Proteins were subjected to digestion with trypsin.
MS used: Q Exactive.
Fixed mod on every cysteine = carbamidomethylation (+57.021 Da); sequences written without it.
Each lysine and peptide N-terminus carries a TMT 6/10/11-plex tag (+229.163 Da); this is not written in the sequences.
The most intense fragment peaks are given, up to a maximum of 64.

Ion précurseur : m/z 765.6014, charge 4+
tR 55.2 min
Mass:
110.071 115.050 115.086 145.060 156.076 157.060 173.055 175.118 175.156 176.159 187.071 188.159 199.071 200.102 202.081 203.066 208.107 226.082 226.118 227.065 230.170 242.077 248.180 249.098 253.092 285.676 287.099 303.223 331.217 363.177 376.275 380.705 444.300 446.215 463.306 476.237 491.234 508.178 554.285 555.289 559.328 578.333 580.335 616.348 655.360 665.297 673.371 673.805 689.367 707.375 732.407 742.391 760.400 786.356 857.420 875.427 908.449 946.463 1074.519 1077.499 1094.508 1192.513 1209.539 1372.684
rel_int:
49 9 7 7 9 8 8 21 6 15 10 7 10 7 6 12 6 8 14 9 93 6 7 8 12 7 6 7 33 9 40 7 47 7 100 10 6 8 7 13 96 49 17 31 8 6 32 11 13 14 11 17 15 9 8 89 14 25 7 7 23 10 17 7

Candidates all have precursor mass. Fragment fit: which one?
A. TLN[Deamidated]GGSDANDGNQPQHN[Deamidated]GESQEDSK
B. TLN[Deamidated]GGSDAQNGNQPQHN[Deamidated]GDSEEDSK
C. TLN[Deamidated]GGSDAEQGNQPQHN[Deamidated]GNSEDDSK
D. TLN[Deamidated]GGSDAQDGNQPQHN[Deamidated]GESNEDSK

Select D (TLN[Deamidated]GGSDAQDGNQPQHN[Deamidated]GESNEDSK). b and y ions that find a matching peak: 12 for A, 13 for B, 11 for C and 18 for D.

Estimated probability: 99%
What each peak is: {"immonium H": 110.071, "int GG": 115.050, "int GS": 145.060, "int N[Deamidated]G": 173.055, "int DA": 187.071, "int AQ": 200.102, "int SN": 202.081, "int SD": 203.066, "int QP": 226.118, "tag ion": 230.170, "int HN[Deamidated]": 253.092, "int DGN": 287.099, "a(1)": 303.223, "b(1)": 331.217, "int PQH": 363.177, "y(1)": 376.275, "b(2)": 444.300, "y(6)-NH3++": 446.215, "y(2)": 463.306, "int QPQH": 491.234, "b(3)": 559.328, "y(3)": 578.333, "b(4)": 616.348, "b(5)-H2O": 655.360, "b(5)": 673.371, "y(10)++": 673.805, "y(4)-H2O": 689.367, "y(4)": 707.375, "a(6)": 732.407, "b(6)-H2O": 742.391, "b(6)": 760.400, "y(12)++": 786.356, "b(7)-H2O": 857.420, "b(7)": 875.427, "y(6)": 908.449, "b(8)": 946.463, "b(9)": 1074.519, "y(8)": 1094.508, "y(9)-NH3": 1192.513, "y(9)": 1209.539}